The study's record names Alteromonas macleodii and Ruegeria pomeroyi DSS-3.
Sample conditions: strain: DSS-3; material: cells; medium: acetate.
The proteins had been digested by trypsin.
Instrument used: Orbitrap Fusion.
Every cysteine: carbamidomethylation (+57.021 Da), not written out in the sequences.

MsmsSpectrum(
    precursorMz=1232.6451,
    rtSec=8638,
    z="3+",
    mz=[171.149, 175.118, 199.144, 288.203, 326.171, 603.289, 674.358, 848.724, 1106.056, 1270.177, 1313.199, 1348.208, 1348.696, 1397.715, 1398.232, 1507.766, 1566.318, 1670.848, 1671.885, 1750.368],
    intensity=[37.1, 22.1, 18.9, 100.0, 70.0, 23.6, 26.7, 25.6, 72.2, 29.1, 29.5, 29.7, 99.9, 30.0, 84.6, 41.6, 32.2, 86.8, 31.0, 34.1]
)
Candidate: VVASPLDGYVASAAAIPGDIVAENDILATLDDRDLR
Est. probability: 0.60
Could also be: another sequence or form - 0.40
Interpreted peaks: y1 175.12, y2 288.20, y5 674.36, y20^2 1106.06, y26^2 1348.21, y27^2 1397.72, y29^2 1507.77, b2 199.14, a2 171.15, internal PLD 326.17